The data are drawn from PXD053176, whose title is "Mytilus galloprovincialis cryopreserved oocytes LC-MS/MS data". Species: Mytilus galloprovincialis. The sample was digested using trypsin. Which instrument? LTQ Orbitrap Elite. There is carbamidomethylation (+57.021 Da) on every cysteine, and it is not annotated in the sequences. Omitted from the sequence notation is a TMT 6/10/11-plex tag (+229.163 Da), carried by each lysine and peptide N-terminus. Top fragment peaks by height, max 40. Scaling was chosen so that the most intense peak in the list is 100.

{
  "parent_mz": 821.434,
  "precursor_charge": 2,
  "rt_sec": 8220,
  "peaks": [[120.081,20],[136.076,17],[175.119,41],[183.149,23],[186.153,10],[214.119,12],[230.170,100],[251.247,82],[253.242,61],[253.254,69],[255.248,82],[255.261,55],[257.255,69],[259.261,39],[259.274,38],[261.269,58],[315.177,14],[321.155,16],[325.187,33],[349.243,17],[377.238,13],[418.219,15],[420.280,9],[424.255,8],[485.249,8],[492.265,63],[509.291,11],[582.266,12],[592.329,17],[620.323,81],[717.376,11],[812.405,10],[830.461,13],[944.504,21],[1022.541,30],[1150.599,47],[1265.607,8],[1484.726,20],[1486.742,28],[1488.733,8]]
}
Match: FDQPINVNFYR
Match confidence: 0.99
Theoretical neutral mass: 1640.8514 Da
Cleavages seen: 8 of 10
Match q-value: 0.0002
Protein match: Protocadherin Fat 4 (MGAL_10B040811, A0A8B6CNR6)
Organism: Mytilus galloprovincialis
Stretches of unproven order: V7-N8, F9-Y10
Explained peaks:
175.119 y(1) +R
485.249 y(3) +FY
812.405 y(6) +NVN
1022.541 y(8) +PI
1150.599 y(9) +Q
377.238 b(1) +F
492.265 b(2) +D
620.323 b(3) +Q
717.376 b(4) +P
830.461 b(5) +I
944.504 b(6) +N
321.155 y(2)-NH3
582.266 y(4)-NH3
349.243 a(1)
592.329 a(3)
325.187 int(PIN)
424.255 int(PINV)
120.081 imm(F)
136.076 imm(Y)
230.170 whole tag